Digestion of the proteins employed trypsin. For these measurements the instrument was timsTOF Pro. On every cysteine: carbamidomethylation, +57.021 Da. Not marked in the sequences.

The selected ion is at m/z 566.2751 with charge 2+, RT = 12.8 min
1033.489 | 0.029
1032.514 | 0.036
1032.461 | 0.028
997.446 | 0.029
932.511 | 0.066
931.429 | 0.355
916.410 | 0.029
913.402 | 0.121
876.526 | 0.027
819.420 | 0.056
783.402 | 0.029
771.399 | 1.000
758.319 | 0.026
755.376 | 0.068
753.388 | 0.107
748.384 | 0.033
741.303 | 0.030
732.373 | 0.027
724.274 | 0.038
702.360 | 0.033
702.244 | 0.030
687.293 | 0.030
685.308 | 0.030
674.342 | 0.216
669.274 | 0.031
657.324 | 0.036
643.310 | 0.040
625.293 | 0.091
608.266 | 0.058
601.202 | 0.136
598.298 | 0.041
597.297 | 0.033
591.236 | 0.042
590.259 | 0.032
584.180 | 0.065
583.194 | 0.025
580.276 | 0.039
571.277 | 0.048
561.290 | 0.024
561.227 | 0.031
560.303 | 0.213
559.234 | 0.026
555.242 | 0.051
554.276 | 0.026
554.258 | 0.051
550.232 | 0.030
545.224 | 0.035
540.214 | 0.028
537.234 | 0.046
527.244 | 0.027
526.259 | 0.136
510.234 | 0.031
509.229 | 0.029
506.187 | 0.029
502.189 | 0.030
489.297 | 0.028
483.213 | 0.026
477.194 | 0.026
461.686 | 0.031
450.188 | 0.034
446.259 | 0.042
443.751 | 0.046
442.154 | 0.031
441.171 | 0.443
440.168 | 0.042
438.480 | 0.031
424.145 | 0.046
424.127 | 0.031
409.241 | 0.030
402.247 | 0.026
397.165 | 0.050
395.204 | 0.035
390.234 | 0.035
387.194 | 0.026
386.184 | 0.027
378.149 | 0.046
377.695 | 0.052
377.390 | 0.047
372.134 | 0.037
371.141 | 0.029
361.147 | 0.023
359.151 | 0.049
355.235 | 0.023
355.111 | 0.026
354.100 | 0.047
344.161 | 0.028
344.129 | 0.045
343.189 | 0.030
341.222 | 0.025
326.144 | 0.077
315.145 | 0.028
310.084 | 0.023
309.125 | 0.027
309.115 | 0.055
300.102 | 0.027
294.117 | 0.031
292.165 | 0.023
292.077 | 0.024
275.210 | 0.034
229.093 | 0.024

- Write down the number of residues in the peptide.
  Number of residues: 10.

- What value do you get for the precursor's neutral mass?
  1130.536 Da, where the mass equals 2 times (m/z − 1.00728).

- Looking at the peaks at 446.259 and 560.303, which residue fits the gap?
  The observed gap, 114.044, agrees with the residue mass of asparagine (N), 114.043.

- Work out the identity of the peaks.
  446.259 is y4, 560.303 is y5 +N, 674.342 is y6 +N, 771.399 is y7 +P, 931.429 is y8 +C, 1032.461 is y9 +T, 657.324 is y6-NH3, 753.388 is y7-H2O, 377.695 is y7-NH3^2+, 913.402 is y8-H2O, 669.274 is b6-NH3, 326.144 is int(PNN), 372.134 is int(CPN), 441.171 is int(PNND), 554.258 is int(PNNDL), 625.293 is int(PNNDLA)

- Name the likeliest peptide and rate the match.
  VTCPNNDLAK (confidence 0.99)

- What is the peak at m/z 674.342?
  The ion y6 accounts for m/z 674.342: the last 6 residues (NNDLAK), charge 1+.